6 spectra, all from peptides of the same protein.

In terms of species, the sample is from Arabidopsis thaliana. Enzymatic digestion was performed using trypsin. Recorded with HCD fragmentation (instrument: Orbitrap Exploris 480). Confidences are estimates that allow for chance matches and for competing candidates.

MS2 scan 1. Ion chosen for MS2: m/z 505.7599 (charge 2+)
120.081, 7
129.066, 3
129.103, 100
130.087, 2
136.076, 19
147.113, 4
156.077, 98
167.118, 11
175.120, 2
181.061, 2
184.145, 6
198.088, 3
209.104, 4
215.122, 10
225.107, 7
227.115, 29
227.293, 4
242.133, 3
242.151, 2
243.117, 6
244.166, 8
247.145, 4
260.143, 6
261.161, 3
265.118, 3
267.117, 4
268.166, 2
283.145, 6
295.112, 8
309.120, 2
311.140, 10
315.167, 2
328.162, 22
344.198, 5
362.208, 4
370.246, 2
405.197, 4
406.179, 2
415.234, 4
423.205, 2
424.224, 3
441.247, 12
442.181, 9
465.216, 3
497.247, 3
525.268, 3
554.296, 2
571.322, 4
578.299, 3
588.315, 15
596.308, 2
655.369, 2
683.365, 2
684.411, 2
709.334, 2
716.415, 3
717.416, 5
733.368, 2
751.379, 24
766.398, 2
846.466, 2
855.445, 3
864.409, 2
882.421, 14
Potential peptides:
* KMYFLTAH - very high, 99%
Interpreted peaks: 120.081 = imm(F), 136.076 = imm(Y), 156.077 = y1, 209.104 = y2-H2O, 227.115 = y2, 242.133 = b2-H2O, 243.117 = b2-NH3, 260.143 = b2, 261.161 = int. FL, 267.117 = int. MY-CO, 283.145 = int. YF-CO, 295.112 = int. MY, 311.140 = int. YF, 328.162 = y3, 344.198 = int. FLT-H2O, 362.208 = int. FLT, 405.197 = b3-H2O, 406.179 = b3-NH3, 423.205 = b3, 424.224 = int. YFL, 441.247 = y4, 442.181 = int. MYF, 497.247 = p-NH3²⁺, 588.315 = y5, 655.369 = a5, 683.365 = b5, 733.368 = y6-H2O, 751.379 = y6, 766.398 = b6-H2O, 855.445 = b7, 864.409 = y7-H2O, 882.421 = y7

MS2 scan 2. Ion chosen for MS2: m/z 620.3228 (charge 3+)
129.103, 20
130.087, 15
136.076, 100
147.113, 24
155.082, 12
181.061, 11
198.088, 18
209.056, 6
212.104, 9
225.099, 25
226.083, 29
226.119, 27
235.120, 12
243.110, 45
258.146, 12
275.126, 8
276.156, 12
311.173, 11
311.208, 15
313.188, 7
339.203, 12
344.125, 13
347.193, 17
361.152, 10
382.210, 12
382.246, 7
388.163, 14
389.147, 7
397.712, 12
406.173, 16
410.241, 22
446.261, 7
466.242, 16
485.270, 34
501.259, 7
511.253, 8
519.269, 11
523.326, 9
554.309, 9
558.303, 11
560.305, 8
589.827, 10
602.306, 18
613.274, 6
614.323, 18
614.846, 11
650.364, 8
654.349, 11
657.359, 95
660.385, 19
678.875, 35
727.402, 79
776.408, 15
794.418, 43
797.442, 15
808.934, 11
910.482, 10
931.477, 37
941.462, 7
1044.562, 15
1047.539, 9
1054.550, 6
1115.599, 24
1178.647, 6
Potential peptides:
* QNYPGAIAIHHPNVAEK - very high, 99%
Interpreted peaks: 129.103 = y1-H2O, 130.087 = y1-NH3, 136.076 = imm(Y), 147.113 = y1, 155.082 = int. PG, 212.104 = int. PN, 225.099 = b2-H2O, 226.083 = b2-NH3, 226.119 = int. PGA, 235.120 = int. HP, 243.110 = b2, 258.146 = y2-H2O, 275.126 = int. HH, 276.156 = y2, 311.173 = int. PNV, 313.188 = int. GAIA, 339.203 = int. PGAI, 347.193 = y3, 382.210 = int. PNVA, 388.163 = b3-H2O, 389.147 = b3-NH3, 397.712 = y7²⁺, 406.173 = b3, 410.241 = int. PGAIA, 446.261 = y4, 466.242 = y8²⁺, 485.270 = y14³⁺, 511.253 = int. PNVAE, 523.326 = int. PGAIAI, 558.303 = y10²⁺, 560.305 = y5, 613.274 = b6-H2O, 614.323 = p-H2O³⁺, 614.846 = y11²⁺, 650.364 = y12²⁺, 657.359 = y6, 678.875 = y13²⁺, 727.402 = y14²⁺, 776.408 = y7-H2O, 794.418 = y7, 808.934 = y15²⁺, 910.482 = b9-H2O, 931.477 = y8, 1044.562 = y9, 1047.539 = b10-H2O, 1115.599 = y10

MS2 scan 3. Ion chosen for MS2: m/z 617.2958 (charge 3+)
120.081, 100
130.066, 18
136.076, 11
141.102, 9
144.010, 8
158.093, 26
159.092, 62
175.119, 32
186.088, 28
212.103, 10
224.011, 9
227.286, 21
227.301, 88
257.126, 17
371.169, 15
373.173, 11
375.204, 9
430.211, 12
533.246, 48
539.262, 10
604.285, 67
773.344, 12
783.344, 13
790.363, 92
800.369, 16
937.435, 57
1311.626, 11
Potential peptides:
* NAANPAFNLFWAGWDR - very high, 99%
Interpreted peaks: 120.081 = imm(F), 158.093 = a2, 159.092 = imm(W), 175.119 = y1, 186.088 = b2, 212.103 = int. NP, 257.126 = b3, 371.169 = b4, 375.204 = int. FNL, 430.211 = int. NPAF, 533.246 = y4, 539.262 = b6, 604.285 = y5, 773.344 = y6-NH3, 783.344 = b8-NH3, 790.363 = y6, 800.369 = b8, 937.435 = y7, 1311.626 = y10

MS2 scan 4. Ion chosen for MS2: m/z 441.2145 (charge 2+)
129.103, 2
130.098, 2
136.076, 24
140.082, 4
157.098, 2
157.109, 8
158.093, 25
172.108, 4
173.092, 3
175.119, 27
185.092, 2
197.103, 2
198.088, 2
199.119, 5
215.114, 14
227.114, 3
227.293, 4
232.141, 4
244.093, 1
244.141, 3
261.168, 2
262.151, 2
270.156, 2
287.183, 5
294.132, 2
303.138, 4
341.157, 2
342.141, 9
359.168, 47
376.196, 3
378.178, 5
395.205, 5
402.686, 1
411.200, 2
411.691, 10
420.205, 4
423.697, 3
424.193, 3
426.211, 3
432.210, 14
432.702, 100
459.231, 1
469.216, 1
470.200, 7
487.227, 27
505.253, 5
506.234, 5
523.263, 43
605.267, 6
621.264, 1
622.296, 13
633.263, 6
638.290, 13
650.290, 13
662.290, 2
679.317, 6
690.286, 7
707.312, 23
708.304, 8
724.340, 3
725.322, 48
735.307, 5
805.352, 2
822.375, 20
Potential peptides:
* RSDQYGR - very high, 99%
Interpreted peaks: 136.076 = imm(Y), 157.109 = y1-H2O, 158.093 = y1-NH3, 175.119 = y1, 215.114 = y2-NH3, 227.114 = b2-NH3, 232.141 = y2, 244.093 = int. DQ, 244.141 = b2, 341.157 = b3-H2O, 342.141 = b3-NH3, 359.168 = b3, 378.178 = y3-NH3, 395.205 = y3, 432.210 = p-H2O²⁺, 432.702 = p-NH3²⁺, 459.231 = a4, 469.216 = b4-H2O, 470.200 = b4-NH3, 487.227 = b4, 505.253 = y4-H2O, 506.234 = y4-NH3, 523.263 = y4, 621.264 = y5-NH3, 622.296 = a5, 633.263 = b5-NH3, 638.290 = y5, 650.290 = b5, 679.317 = a6, 690.286 = b6-NH3, 707.312 = b6, 725.322 = y6

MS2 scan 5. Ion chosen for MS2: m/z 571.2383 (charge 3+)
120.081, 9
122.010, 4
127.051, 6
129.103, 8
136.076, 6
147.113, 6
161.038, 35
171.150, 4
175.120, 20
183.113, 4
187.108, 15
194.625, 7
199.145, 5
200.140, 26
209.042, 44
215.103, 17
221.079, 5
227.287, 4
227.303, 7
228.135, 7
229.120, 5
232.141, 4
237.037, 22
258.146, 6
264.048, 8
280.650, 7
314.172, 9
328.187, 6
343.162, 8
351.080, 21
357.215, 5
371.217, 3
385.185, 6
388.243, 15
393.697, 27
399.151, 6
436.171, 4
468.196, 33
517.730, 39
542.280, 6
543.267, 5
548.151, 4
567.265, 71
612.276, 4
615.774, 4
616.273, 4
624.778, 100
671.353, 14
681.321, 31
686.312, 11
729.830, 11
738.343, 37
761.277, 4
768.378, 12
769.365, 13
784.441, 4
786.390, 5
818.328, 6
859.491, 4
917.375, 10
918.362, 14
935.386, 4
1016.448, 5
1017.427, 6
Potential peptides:
* SC[Methylthio]NIDVVC[Methylthio]PEGDGRR - very high, 99%
Interpreted peaks: 171.150 = int. VV-CO, 175.120 = y1, 187.108 = int. DV-CO, 194.625 = y3²⁺, 199.145 = int. VV, 200.140 = int. NI-CO, 209.042 = a2, 215.103 = int. DV, 228.135 = int. NI, 229.120 = int. ID, 237.037 = b2, 264.048 = int. C[Methylthio]N, 280.650 = y5²⁺, 314.172 = int. DVV, 328.187 = int. IDV, 343.162 = int. NID, 351.080 = b3, 371.217 = y3-NH3, 385.185 = y7-NH3²⁺, 388.243 = y3, 393.697 = y7²⁺, 399.151 = int. PEGD, 468.196 = y8²⁺, 517.730 = y9²⁺, 542.280 = y5-H2O, 543.267 = y5-NH3, 567.265 = y10²⁺, 612.276 = int. PEGDGR, 615.774 = y11-H2O²⁺, 616.273 = y11-H2O²⁺ isotope, 624.778 = y11²⁺, 681.321 = y12²⁺, 729.830 = y13-NH3²⁺, 738.343 = y13²⁺, 768.378 = y7-H2O, 769.365 = y7-NH3, 786.390 = y7, 917.375 = y8-H2O, 918.362 = y8-NH3, 935.386 = y8, 1016.448 = y9-H2O, 1017.427 = y9-NH3

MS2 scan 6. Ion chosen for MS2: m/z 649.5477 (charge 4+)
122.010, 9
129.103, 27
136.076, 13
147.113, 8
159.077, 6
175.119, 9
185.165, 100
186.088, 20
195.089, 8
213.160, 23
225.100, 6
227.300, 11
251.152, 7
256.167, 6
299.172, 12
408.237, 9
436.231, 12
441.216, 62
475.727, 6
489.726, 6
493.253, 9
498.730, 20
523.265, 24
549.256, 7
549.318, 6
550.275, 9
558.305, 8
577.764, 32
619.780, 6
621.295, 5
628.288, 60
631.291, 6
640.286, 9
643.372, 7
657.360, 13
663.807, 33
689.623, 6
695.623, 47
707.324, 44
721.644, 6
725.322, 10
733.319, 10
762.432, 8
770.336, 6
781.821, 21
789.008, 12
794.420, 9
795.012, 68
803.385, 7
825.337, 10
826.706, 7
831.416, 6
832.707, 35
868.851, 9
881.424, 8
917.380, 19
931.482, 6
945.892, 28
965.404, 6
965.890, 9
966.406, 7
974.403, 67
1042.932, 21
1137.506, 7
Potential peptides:
* VLGQLHGGPSSC[Methylthio]SATGTN[Deamidated]RSDQYGR - very high, 99%
Interpreted peaks: 136.076 = imm(Y), 159.077 = int. SA, 175.119 = y1, 185.165 = a2, 186.088 = int. GQ, 195.089 = int. HG, 213.160 = b2, 251.152 = int. LH, 299.172 = int. LGQ, 436.231 = int. GQLH, 441.216 = y7²⁺, 489.726 = y8-H2O²⁺, 498.730 = y8²⁺, 523.265 = y4, 549.256 = y9²⁺, 577.764 = y10²⁺, 619.780 = y11-NH3²⁺, 628.288 = y11²⁺, 663.807 = y12²⁺, 695.623 = y20³⁺, 707.324 = y13²⁺, 725.322 = y6, 733.319 = y21³⁺, 762.432 = b8, 781.821 = y14²⁺, 795.012 = y23³⁺, 825.337 = y15²⁺, 832.707 = y24³⁺, 868.851 = y16²⁺, 881.424 = y7, 917.380 = y17²⁺, 945.892 = y18²⁺, 965.404 = y19-H2O²⁺, 965.890 = y19-NH3²⁺, 974.403 = y19²⁺, 1042.932 = y20²⁺, 1137.506 = y10-NH3

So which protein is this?
Protease 1 (P15636, Achromobacter lyticus).

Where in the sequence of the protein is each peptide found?
SCNIDVVCPEGDGRR (210-224), KMYFLTAH (254-261), NAANPAFNLFWAGWDR (326-341), QNYPGAIAIHHPNVAEK (344-360), VLGQLHGGPSSCSATGTNRSDQYGR (410-434), RSDQYGR (428-434).

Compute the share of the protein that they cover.
81 of the 653 residues, or 12%.